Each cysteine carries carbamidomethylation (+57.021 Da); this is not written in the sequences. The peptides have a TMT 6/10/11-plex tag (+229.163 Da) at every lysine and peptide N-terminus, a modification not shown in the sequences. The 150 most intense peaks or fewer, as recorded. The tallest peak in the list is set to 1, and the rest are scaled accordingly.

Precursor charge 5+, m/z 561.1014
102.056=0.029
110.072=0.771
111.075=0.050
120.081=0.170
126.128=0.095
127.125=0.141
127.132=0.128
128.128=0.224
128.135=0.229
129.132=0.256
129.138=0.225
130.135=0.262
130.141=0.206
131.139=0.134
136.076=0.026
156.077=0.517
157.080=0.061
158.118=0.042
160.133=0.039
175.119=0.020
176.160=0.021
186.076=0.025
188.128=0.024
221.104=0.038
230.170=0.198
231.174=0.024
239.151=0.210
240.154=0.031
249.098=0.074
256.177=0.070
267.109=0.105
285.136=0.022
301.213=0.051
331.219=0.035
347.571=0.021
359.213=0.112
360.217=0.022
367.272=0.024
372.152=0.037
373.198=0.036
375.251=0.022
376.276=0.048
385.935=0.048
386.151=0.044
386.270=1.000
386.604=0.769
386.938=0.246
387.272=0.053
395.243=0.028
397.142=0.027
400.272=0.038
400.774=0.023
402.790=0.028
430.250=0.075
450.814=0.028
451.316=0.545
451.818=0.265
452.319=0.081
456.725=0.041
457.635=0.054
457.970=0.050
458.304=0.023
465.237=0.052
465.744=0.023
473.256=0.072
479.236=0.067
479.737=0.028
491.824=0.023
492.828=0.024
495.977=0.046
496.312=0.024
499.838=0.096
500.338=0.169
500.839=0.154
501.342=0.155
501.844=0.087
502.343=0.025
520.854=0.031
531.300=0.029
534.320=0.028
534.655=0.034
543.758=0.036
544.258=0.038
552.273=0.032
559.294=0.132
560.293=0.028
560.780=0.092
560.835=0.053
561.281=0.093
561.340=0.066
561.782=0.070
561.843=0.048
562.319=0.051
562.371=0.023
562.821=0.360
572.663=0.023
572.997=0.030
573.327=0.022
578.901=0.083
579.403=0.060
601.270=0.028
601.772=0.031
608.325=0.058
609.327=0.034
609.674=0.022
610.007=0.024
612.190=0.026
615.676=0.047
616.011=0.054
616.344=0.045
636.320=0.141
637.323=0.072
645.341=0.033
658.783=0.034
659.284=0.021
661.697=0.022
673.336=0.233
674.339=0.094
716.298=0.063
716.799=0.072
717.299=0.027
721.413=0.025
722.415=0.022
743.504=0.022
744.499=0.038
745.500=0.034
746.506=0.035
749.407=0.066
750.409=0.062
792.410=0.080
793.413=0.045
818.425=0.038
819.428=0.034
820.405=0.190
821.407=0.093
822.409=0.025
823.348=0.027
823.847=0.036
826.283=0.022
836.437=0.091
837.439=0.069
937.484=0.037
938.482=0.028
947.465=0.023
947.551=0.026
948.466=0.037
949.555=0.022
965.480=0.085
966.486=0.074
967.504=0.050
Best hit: EAENFHEDDDVDVRPAKK
Assignment confidence: confident
Modifications: only the fixed ones | Precursor mass error: +3.8 ppm | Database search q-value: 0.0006 | From protein: Nexilin (Nexn, Q7TPW1) | Protein positions: 416-433 | Organism: Mus musculus | Observed mass: 2800.471 Da | Residues the ladder does not order: V11-D12, V13-R14
Assignments: y1 at 376.276, y2 2+ at 367.272, y3 2+ at 402.790, y4 2+ at 451.316, y4 3+ at 301.213, y6 2+ at 578.901, y6 3+ at 386.270, y8 3+ at 457.635, y9 3+ at 495.977, y10 3+ at 534.320, y11 3+ at 572.663, y12 3+ at 615.676, b1 at 359.213, b2 at 430.250, b3 at 559.294, b4 at 673.336, b5 at 820.405, b6 2+ at 479.236, b7 2+ at 543.758, b8 2+ at 601.270, b9 2+ at 658.783, b10 2+ at 716.298, b12 2+ at 823.348, y5-NH3 2+ at 520.854, a1 at 331.219, a3 at 531.300, a4 at 645.341, a5 at 792.410, int(HE-H2O) at 249.098, int(VR) at 256.177, int(HE) at 267.109, int(FH) at 285.136, imm. E at 102.056, imm. H at 110.072, imm. F at 120.081, cleaved tag at 230.170, reporter ion at 126.128, reporter ion at 127.125, reporter ion at 127.132, reporter ion at 128.128, reporter ion at 128.135, reporter ion at 129.132, reporter ion at 129.138, reporter ion at 130.135, reporter ion at 130.141, reporter ion at 131.139, imm. H 13C at 111.075, cleaved tag 13C at 231.174, b1 13C at 360.217, y6 3+ 13C at 386.604, y6 3+ 13C2 at 386.938, y6 3+ 13C3 at 387.272, y4 2+ 13C at 451.818, y4 2+ 13C2 at 452.319, y8 3+ 13C at 457.970, y8 3+ 13C2 at 458.304, b6 2+ 13C at 479.737, y9 3+ 13C at 496.312, y10 3+ 13C at 534.655, b7 2+ 13C at 544.258, b3 13C at 560.293, y11 3+ 13C at 572.997, y11 3+ 13C2 at 573.327, y6 2+ 13C at 579.403, b8 2+ 13C at 601.772, y12 3+ 13C at 616.011, y12 3+ 13C2 at 616.344, b9 2+ 13C at 659.284, b4 13C at 674.339, b10 2+ 13C at 716.799, b10 2+ 13C2 at 717.299, a5 13C at 793.413, b5 13C at 821.407, b5 13C2 at 822.409, b12 2+ 13C at 823.847

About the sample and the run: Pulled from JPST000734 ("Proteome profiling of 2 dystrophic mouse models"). Origin (species): Mus musculus. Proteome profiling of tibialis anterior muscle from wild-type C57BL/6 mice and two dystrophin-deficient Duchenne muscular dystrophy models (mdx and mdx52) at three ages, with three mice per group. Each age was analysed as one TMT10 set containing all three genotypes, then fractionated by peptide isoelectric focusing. Recorded for this sample: strain: C57BL/6 background; material: tibialis anterior muscle; health: mixed: healthy and Duchenne muscular dystrophy models; time: 16 weeks of age; multiplexed genotypes: wild type, mdx, mdx52 (3 mice each); fraction: IEF fraction 45. Digest: trypsin. Instrument = Q Exactive; fragmentation = HCD.